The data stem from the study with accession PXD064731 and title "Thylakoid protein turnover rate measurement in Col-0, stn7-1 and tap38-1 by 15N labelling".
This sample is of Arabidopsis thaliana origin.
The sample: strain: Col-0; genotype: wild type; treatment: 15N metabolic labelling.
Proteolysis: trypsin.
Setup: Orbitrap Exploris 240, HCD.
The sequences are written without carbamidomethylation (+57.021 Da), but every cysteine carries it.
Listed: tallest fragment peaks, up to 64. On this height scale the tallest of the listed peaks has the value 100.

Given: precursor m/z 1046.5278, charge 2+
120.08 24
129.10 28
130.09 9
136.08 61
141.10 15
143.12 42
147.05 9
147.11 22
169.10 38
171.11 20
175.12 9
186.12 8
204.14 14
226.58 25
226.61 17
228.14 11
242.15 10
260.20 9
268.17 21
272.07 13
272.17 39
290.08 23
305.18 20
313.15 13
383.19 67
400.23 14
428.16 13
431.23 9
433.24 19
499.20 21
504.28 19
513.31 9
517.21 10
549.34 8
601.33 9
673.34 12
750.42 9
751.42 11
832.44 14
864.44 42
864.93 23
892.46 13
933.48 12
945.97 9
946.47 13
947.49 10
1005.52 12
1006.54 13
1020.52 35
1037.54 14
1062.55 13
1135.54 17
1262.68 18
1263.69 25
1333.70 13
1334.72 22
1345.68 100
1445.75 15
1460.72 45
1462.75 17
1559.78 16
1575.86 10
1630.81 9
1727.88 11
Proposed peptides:
1. ECVGALQ[Deamidated]AGSLLNGGDFAAIK, probable, 95%
PTMs: deamidation on Q7; Elemental formula: C90H146N24O31S; Monoisotopic mass: 2091.0307 Da; Mass error: +5.0 ppm; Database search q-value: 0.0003; Measured neutral mass: 2091.041 Da; Residues whose order the peaks leave open: E1-C2, V3-A5, G9-L11, N13-D16, F17-A19
Assigned peaks:
120.08 24 immonium F
129.10 28 y1-H2O
130.09 9 y1-NH3
136.08 61 unknown
141.10 15 unknown
143.12 42 unknown
147.05 9 unknown
147.11 22 y1
169.10 38 unknown
171.11 20 unknown
175.12 9 unknown
186.12 8 unknown
204.14 14 unknown
226.58 25 unknown
226.61 17 unknown
228.14 11 internal-VGA
242.15 10 internal-GAL
260.20 9 y2
268.17 21 unknown
272.07 13 b2-H2O
272.17 39 unknown
290.08 23 b2
305.18 20 unknown
313.15 13 unknown
383.19 67 unknown
400.23 14 unknown
428.16 13 b4-H2O
431.23 9 unknown
433.24 19 unknown
499.20 21 b5-H2O
504.28 19 unknown
513.31 9 unknown
517.21 10 b5
549.34 8 y5
601.33 9 unknown
673.34 12 unknown
750.42 9 unknown
751.42 11 unknown
832.44 14 unknown
864.44 42 unknown
864.93 23 unknown
892.46 13 y9
933.48 12 unknown
945.97 9 unknown
946.47 13 unknown
947.49 10 unknown
1005.52 12 y10
1006.54 13 unknown
1020.52 35 unknown
1037.54 14 prec-H2O²⁺
1062.55 13 unknown
1135.54 17 unknown
1262.68 18 y13
1263.69 25 y13 iso1
1333.70 13 y14
1334.72 22 unknown
1345.68 100 unknown
1445.75 15 y15-NH3
1460.72 45 unknown
1462.75 17 y15
1559.78 16 unknown
1575.86 10 y16
1630.81 9 unknown
1727.88 11 unknown